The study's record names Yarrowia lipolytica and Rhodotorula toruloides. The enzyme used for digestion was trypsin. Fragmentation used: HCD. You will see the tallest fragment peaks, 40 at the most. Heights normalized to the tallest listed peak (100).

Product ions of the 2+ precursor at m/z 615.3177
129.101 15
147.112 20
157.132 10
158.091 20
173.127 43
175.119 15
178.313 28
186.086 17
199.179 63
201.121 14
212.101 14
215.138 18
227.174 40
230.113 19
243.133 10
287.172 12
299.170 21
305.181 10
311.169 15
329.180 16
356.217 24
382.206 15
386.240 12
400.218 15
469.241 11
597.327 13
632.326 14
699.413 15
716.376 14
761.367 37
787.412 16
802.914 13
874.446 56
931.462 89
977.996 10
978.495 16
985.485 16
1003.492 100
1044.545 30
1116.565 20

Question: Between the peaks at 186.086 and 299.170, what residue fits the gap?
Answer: The residue matching the gap of 113.084 is leucine or isoleucine (L/I), residue mass 113.084.

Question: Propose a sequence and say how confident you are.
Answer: NALGSAEMLAPR - confident, 99%

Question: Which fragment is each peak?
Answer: 158.091 is a2, 175.119 is y1, 186.086 is b2, 299.170 is b3, 329.180 is ALGS internal, 716.376 is y6, 787.412 is y7, 874.446 is y8, 931.462 is y9, 1044.545 is y10
Likely also present: ILEIEEEQVK (2+), giving 147.112 is y1, 227.174 is b2, 356.217 is b3, 632.326 is y5, 761.367 is y6, 1003.492 is y8